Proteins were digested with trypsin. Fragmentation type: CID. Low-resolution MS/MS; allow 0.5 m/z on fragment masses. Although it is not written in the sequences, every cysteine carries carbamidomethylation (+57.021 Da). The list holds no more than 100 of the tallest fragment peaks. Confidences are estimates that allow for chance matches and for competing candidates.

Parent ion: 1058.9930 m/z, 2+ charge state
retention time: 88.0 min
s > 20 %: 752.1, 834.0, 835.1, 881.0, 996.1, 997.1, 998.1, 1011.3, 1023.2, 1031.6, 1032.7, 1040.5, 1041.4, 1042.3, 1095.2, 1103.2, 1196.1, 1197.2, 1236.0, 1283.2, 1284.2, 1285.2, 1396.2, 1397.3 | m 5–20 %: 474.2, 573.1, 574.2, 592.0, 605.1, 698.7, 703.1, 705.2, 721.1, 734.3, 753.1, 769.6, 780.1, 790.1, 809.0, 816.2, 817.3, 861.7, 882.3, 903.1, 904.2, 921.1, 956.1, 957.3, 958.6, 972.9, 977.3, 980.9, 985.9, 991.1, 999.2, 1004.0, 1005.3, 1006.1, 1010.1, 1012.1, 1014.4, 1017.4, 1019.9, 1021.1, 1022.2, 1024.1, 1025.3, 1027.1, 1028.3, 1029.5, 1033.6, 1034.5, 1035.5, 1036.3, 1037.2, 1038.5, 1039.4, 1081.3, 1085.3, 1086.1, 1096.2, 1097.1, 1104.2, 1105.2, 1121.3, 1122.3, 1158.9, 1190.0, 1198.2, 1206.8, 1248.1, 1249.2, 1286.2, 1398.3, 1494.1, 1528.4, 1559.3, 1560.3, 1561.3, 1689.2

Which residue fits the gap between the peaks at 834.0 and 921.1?
The spacing of 87.1 matches serine (S), whose residue mass is 87.0.

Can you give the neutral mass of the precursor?
It comes to 2115.971 Da, via (m/z − 1.00728) × 2.

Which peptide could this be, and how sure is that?
LEGEEYLSTVDEFMEAVR, probability 99%

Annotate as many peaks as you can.
* 474.2 = y4
* 605.1 = y5
* 698.7 = y12²⁺
* 703.1 = b6-H2O
* 721.1 = b6
* 752.1 = y6
* 753.1 = y6 M+1
* 780.1 = y13²⁺
* 816.2 = b7-H2O
* 834.0 = b7
* 835.1 = b7 M+1
* 881.0 = y7
* 903.1 = b8-H2O
* 904.2 = b8-H2O M+1
* 921.1 = b8
* 996.1 = y8
* 997.1 = y8 M+1
* 1022.2 = b9
* 1095.2 = y9
* 1096.2 = y9 M+1
* 1103.2 = b10-H2O
* 1104.2 = b10-H2O M+1
* 1121.3 = b10
* 1122.3 = b10 M+1
* 1196.1 = y10
* 1197.2 = y10 M+1
* 1283.2 = y11
* 1284.2 = y11 M+1
* 1396.2 = y12
* 1397.3 = y12 M+1
* 1559.3 = y13
* 1560.3 = y13 M+1

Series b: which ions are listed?
b6, b7, b8, b9 and b10.

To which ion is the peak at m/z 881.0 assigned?
m/z: 881.0 | Ion: y7 | Description: the last 7 residues (EFMEAVR), charge 1+

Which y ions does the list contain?
y4, y5, y6, y7, y8, y9, y10, y11, y12 and y13.